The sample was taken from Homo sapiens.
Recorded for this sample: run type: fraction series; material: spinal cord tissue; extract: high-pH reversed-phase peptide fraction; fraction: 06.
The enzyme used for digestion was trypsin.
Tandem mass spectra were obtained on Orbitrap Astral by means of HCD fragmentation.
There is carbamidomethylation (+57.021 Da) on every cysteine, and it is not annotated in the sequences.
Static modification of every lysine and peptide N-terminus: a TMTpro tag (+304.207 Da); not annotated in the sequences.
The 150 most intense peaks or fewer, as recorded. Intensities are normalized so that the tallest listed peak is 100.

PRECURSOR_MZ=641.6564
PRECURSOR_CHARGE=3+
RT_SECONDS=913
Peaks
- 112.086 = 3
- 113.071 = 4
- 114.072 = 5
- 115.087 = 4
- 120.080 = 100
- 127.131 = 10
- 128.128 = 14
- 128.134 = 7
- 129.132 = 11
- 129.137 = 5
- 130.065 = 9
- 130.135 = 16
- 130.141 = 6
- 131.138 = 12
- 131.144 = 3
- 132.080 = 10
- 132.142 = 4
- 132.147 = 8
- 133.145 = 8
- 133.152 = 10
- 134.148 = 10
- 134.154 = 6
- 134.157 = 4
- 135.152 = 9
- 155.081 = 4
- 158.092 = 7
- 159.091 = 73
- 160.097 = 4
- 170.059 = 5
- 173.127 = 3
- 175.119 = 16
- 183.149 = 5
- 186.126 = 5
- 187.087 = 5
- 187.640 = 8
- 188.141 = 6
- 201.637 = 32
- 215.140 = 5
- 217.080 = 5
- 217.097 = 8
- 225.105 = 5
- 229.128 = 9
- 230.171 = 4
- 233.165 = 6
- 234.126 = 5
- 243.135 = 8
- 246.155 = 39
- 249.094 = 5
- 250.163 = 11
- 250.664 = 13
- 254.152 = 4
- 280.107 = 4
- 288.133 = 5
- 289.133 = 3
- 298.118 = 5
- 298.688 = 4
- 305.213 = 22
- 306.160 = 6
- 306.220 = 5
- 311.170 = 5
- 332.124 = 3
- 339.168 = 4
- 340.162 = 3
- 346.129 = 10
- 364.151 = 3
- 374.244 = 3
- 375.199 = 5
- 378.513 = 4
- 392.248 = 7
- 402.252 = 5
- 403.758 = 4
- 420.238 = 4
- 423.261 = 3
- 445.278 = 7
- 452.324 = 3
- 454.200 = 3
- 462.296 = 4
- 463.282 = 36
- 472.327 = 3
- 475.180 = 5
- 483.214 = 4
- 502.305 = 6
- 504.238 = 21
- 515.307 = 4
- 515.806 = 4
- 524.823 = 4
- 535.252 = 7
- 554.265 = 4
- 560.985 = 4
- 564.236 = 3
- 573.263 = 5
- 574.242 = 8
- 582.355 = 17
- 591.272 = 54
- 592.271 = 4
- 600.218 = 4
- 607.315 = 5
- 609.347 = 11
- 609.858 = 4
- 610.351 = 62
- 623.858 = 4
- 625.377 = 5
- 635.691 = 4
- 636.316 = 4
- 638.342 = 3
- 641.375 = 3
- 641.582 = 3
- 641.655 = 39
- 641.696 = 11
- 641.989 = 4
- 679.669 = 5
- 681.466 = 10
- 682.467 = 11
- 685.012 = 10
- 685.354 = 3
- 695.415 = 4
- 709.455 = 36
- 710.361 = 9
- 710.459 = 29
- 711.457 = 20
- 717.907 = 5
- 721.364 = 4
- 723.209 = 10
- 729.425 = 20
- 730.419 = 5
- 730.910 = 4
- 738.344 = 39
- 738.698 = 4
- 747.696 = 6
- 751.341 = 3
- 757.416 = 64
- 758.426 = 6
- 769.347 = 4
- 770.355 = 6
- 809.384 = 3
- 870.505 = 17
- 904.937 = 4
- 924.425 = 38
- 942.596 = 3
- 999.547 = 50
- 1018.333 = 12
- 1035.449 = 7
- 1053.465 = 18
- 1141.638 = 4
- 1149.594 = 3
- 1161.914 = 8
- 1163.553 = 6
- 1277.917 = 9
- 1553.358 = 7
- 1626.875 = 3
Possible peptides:
1) SAFFLEWFSEEAR, probability 99%
Mods: only the fixed ones
Chemical formula: C85[13C]7H128N18[15N]2O25
Matched intensity: 61%
Cleavages seen: 12 of 12
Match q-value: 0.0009
Source protein: Succinate-semialdehyde dehydrogenase, mitochondrial (ALDH5A1, P51649)
Location: 160-172
Peptide ends: one end was not made by the enzyme
Residues whose order the peaks leave open: none
Ions assigned: 120.080 Imm-F, 159.091 Imm-W, 757.416 b(4), 610.351 b(3), 591.272 y(5), 999.547 b(6), 738.344 y(6), 641.655 p 3+, 246.155 y(2), 924.425 y(7), 463.282 b(2), 305.213 intact tag, 504.238 y(4), 729.425 a(4), 1053.465 y(8), 870.505 b(5), 582.355 a(3), 175.119 y(1), 130.135 tag reporter, 128.128 tag reporter, 131.138 tag reporter, 129.132 tag reporter, 134.148 tag reporter, 133.152 tag reporter, 127.131 tag reporter, 229.128 y(2)-NH3, 135.152 tag reporter, 243.135 int(LE), 133.145 tag reporter, 574.242 y(5)-NH3, 132.147 tag reporter, 1035.449 y(8)-H2O, 128.134 tag reporter, 445.278 b(2)-H2O, 392.248 b(1), 158.092 y(1)-NH3, 130.141 tag reporter, 134.154 tag reporter, 758.426 b(4) isotope, 215.140 int(LE-CO), 129.137 tag reporter, 217.080 int(SE), 375.199 y(3), 573.263 y(5)-H2O, 592.271 y(5) isotope, 134.157 tag reporter, 132.142 tag reporter, 641.989 p 3+ isotope, 364.151 int(FSE), 112.086 Imm-R-NH3, 454.200 y(7)-NH3 2+, 131.144 tag reporter